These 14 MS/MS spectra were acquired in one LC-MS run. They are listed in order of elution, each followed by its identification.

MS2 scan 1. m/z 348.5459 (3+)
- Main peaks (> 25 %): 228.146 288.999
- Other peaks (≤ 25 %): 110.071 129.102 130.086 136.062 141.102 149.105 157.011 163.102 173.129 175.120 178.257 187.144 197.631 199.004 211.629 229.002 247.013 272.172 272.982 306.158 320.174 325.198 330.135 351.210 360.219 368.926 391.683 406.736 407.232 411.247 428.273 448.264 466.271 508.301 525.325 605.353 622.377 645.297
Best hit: RAPPRPPRP
How sure: 0.98
Other candidates: none in contention
Chemical formula: C46H78N18O10
Monoisotopic mass: 1042.6148 Da
Precursor error: +1.0 ppm
Precursor neutral mass: 1042.616 Da
Order taken from the database: R1-A2, R8-P9
Assigned peaks:
  228.146 b2
  325.198 b3
  163.102 b3^2+
  211.629 b4^2+
  466.271 y4
  622.377 y5
  360.219 y6^2+
  272.172 y2
  448.264 y4-H2O
  605.353 y5-NH3

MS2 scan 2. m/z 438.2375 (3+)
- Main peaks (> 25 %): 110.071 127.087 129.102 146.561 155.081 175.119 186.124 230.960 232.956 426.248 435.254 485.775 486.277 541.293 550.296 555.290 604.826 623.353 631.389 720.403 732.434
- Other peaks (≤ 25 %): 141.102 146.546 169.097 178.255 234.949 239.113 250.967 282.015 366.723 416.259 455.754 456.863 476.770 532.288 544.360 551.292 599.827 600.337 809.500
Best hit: NVETHTSKQLR
How sure: 0.99
Other candidates: none in contention
Chemical formula: C54H93N19O19
Monoisotopic mass: 1311.6895 Da
Precursor error: +0.9 ppm
Precursor neutral mass: 1311.691 Da
Order taken from the database: Q9-L10
Assigned peaks:
  186.124 a2
  732.434 y6
  541.293 y9-H2O^2+
  550.296 y9^2+
  110.071 immonium H
  435.254 y7^2+
  631.389 y5
  426.248 y7-H2O^2+
  486.277 y8^2+ iso1
  175.119 y1
  485.775 y8^2+
  416.259 y3
  599.827 y10^2+
  239.113 int TH
  366.723 y6^2+
  476.770 y8-H2O^2+
  544.360 y4

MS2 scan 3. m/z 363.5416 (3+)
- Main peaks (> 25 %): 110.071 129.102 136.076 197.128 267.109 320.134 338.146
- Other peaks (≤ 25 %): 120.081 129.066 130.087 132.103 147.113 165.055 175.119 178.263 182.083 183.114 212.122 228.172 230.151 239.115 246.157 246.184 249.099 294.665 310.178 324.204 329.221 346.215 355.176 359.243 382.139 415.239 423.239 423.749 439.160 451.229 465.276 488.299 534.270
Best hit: HEAITKVKY
How sure: 0.99
Other candidates: none in contention
Chemical formula: C50H81N13O14
Monoisotopic mass: 1087.6026 Da
Precursor error: +0.3 ppm
Precursor neutral mass: 1087.603 Da
Order taken from the database: H1-E2, T5-V7
Assigned peaks:
  136.076 immonium Y
  110.071 immonium H
  267.109 b2
  338.146 b3
  320.134 b3-H2O
  310.178 y2
  451.229 b4
  182.083 y1
  239.115 a2
  423.239 a4
  249.099 b2-H2O
  534.270 b5-H2O
  329.221 int TKV

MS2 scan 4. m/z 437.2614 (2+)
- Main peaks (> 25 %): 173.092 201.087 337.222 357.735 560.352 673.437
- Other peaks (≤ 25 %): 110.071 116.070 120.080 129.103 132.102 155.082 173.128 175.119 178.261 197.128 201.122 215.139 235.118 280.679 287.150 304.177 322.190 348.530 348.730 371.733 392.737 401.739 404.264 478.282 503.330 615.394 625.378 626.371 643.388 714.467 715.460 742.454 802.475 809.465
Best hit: AELGVTKR
How sure: 0.99
Other candidates: none in contention
Chemical formula: C37H68N12O12
Monoisotopic mass: 872.5080 Da
Precursor error: +0.3 ppm
Precursor neutral mass: 872.508 Da
Order taken from the database: T6-K7
Assigned peaks:
  560.352 y5
  673.437 y6
  201.087 b2
  173.092 a2
  337.222 y6^2+
  175.119 y1
  404.264 y3
  280.679 y5^2+
  392.737 y7-H2O^2+
  503.330 y4
  401.739 y7^2+
  201.122 int VT
  173.128 int VT-CO
  802.475 y7

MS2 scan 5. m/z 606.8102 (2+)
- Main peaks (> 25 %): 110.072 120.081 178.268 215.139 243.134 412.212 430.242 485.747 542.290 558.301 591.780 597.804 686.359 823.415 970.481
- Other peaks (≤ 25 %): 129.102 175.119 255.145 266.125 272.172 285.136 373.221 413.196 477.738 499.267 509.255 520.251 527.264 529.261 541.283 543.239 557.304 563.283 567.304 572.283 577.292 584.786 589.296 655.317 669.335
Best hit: ELFHQQGTPR
How sure: 0.99
Other candidates: none in contention
Chemical formula: C53H81N17O16
Monoisotopic mass: 1211.6047 Da
Precursor error: +0.9 ppm
Precursor neutral mass: 1211.606 Da
Order taken from the database: none
Assigned peaks:
  686.359 y6
  597.804 precursor-H2O^2+
  412.212 y7^2+
  823.415 y7
  558.301 y5
  215.139 a2
  110.072 immonium H
  485.747 y8^2+
  120.081 immonium F
  243.134 b2
  970.481 y8
  542.290 y9^2+
  430.242 y4
  272.172 y2
  527.264 b4
  255.145 y2-NH3
  499.267 a4
  413.196 int FHQ
  285.136 int FH
  669.335 y6-NH3
  266.125 int HQ
  373.221 y3
  509.255 b4-H2O
  175.119 y1
  655.317 b5

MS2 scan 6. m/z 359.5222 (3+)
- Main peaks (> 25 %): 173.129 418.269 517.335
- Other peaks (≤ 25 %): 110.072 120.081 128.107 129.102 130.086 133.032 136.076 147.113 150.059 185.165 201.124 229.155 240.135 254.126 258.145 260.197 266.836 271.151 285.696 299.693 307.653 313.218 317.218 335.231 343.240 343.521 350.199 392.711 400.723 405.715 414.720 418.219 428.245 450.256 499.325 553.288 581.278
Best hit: DDARRLTVM
How sure: 0.90
Other candidates: none in contention
Chemical formula: C43H77N15O15S
Monoisotopic mass: 1075.5444 Da
Precursor error: +0.3 ppm
Precursor neutral mass: 1075.545 Da
Order taken from the database: D1-R5, L6-T7
Assigned peaks:
  150.059 y1
  414.720 b7^2+
  405.715 b7-H2O^2+
  307.653 b5^2+

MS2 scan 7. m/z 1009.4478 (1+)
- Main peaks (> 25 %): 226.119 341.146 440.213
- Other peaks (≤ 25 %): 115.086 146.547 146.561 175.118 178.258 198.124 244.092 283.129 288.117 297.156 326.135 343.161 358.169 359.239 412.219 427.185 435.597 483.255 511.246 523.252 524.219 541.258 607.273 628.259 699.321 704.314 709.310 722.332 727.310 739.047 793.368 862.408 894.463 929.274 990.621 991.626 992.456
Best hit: SEAPQDVTY
How sure: 0.90
Other candidates: none in contention
Chemical formula: C43H64N10O18
Monoisotopic mass: 1008.4400 Da
Precursor error: +0.5 ppm
Precursor neutral mass: 1008.441 Da
Order taken from the database: S1-E2, P4-D6, T8-Y9
Assigned peaks:
  722.332 y6
  628.259 b6
  288.117 b3
  704.314 y6-H2O
  793.368 y7
  607.273 y5-H2O
  709.310 b7-H2O
  283.129 y2

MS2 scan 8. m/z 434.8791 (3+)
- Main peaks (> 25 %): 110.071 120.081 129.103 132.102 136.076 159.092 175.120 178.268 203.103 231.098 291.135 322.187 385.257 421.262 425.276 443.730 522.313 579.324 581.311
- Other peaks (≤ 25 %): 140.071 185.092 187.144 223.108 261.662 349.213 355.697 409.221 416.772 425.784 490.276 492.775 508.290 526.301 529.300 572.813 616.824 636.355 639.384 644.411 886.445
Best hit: ETWSYNHPIR
How sure: 0.99
Other candidates: none in contention
Chemical formula: C59H83N17O17
Monoisotopic mass: 1301.6153 Da
Precursor error: +0.1 ppm
Precursor neutral mass: 1301.615 Da
Order taken from the database: E1-T2, S4-Y5, P8-I9
Assigned peaks:
  159.092 immonium W
  385.257 y3
  203.103 a2
  231.098 b2
  443.730 y7^2+
  175.120 y1
  110.071 immonium H
  136.076 immonium Y
  522.313 y4
  886.445 y7
  636.355 y5
  261.662 y4^2+

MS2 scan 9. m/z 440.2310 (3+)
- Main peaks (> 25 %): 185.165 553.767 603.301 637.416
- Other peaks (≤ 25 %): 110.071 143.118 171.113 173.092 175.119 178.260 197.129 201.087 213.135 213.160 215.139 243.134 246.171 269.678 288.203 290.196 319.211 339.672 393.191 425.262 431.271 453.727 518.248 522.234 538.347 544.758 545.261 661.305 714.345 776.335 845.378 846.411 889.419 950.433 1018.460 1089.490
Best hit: IVAELDREMSR
How sure: 0.99
Other candidates: none in contention
Chemical formula: C54H95N17O19S
Monoisotopic mass: 1317.6711 Da
Precursor error: +0.1 ppm
Precursor neutral mass: 1317.671 Da
Order taken from the database: L5-D6, M9-S10
Assigned peaks:
  553.767 y9^2+
  603.301 y10^2+
  185.165 a2
  215.139 int EL-CO
  339.672 y5^2+
  453.727 y7^2+
  175.119 y1
  889.419 y7-NH3
  776.335 y6-NH3
  213.160 b2
  243.134 int EL
  201.087 int AE
  518.248 y8^2+
  173.092 int AE-CO
  1018.460 y8-NH3
  522.234 y4
  393.191 y3
  661.305 y5-NH3
  544.758 y9-H2O^2+
  171.113 int VA
  143.118 int VA-CO

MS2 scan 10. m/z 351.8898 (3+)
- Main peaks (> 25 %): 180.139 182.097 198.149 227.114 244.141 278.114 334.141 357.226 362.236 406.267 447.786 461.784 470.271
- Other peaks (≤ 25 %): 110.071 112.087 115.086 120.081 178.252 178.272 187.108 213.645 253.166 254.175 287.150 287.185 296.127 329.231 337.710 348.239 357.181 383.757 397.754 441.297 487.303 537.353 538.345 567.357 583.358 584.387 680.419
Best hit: SRLPLRAQI
How sure: 0.99
Other candidates: none in contention
Chemical formula: C46H84N16O12
Monoisotopic mass: 1052.6455 Da
Precursor error: +2.0 ppm
Precursor neutral mass: 1052.648 Da
Order taken from the database: S1-R2, P4-L5
Assigned peaks:
  357.226 b3
  461.784 b8^2+
  244.141 b2
  227.114 b2-NH3
  362.236 b6^2+
  470.271 y4-NH3
  329.231 a3
  583.358 y5-NH3
  397.754 b7^2+
  112.087 immonium R-NH3
  567.357 b5
  487.303 y4

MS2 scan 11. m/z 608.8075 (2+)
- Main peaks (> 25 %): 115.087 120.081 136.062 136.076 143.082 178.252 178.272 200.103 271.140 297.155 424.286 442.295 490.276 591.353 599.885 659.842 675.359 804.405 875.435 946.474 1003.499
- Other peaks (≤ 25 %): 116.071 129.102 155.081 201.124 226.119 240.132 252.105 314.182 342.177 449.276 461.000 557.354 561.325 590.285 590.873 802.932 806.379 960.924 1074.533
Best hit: AAAGAAENAFRAP
How sure: 0.99
Other candidates: none in contention
Chemical formula: C52H81N17O17
Monoisotopic mass: 1215.5996 Da
Precursor error: +0.7 ppm
Precursor neutral mass: 1215.600 Da
Order taken from the database: N8-A9, F10-A12
Assigned peaks:
  875.435 y8
  675.359 y6
  804.405 y7
  1003.499 y10
  271.140 b4
  946.474 y9
  143.082 b2
  115.087 a2
  120.081 immonium F
  200.103 int AAG
  490.276 y4
  342.177 b5
  314.182 a5
  1074.533 y11
  116.071 y1

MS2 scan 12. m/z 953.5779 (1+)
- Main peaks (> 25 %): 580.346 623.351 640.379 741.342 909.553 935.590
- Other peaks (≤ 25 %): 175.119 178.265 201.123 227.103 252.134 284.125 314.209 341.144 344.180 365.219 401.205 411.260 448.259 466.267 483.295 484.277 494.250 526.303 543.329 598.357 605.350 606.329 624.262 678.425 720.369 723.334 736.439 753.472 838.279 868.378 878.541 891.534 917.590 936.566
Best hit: TVIPPGLTR
How sure: 0.99
Other candidates: none in contention
Chemical formula: C43H76N12O12
Monoisotopic mass: 952.5706 Da
Precursor error: +0.1 ppm
Precursor neutral mass: 952.571 Da
Order taken from the database: T1-V2, P5-L7
Assigned peaks:
  623.351 y6-NH3
  640.379 y6
  175.119 y1
  365.219 int IPPG
  201.123 b2
  526.303 y5-NH3
  543.329 y5
  466.267 int PPGLT
  936.566 precursor-NH3
  736.439 y7-NH3
  252.134 int PPG
  314.209 b3
  411.260 b4
  753.472 y7
  678.425 b7

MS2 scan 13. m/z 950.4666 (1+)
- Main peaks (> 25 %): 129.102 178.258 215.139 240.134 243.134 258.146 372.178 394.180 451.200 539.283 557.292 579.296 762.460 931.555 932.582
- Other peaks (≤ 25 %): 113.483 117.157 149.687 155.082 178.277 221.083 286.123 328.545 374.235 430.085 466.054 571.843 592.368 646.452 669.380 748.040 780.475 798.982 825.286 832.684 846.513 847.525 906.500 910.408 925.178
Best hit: LEEKGPMF
How sure: 0.99
Other candidates: none in contention
Chemical formula: C43H67N9O13S
Monoisotopic mass: 949.4579 Da
Precursor error: +1.5 ppm
Precursor neutral mass: 949.459 Da
Order taken from the database: L1-E2, P6-F8
Assigned peaks:
  243.134 b2
  557.292 b5
  579.296 y5
  394.180 y3
  372.178 b3
  451.200 y4
  539.283 b5-H2O
  215.139 a2
  286.123 int GPM

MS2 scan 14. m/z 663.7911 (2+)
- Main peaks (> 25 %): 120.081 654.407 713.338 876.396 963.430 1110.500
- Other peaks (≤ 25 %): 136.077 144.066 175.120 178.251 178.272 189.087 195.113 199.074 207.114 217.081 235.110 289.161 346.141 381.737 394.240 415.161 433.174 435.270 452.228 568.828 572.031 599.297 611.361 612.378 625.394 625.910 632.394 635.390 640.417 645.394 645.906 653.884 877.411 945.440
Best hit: DTFSYNFYNR
How sure: 0.99
Other candidates: none in contention
Chemical formula: C61H79N15O19
Monoisotopic mass: 1325.5677 Da
Precursor error: -0.0 ppm
Precursor neutral mass: 1325.568 Da
Order taken from the database: D1-T2
Assigned peaks:
  963.430 y7
  120.081 immonium F
  876.396 y6
  713.338 y5
  1110.500 y8
  217.081 b2
  189.087 a2
  136.077 immonium Y
  599.297 y4
  346.141 b3-H2O
  452.228 y3
  207.114 int FS-CO
  199.074 b2-H2O
  433.174 b4-H2O
  289.161 y2
  235.110 int FS
  945.440 y7-H2O
  175.120 y1

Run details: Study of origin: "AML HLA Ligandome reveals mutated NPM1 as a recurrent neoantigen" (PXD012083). Source species: Homo sapiens. Sample details: clinical group: acute myeloid leukemia; extract: HLA-bound peptides (immunoprecipitation). There was no protease digestion in this experiment. MS/MS fragmentation: HCD.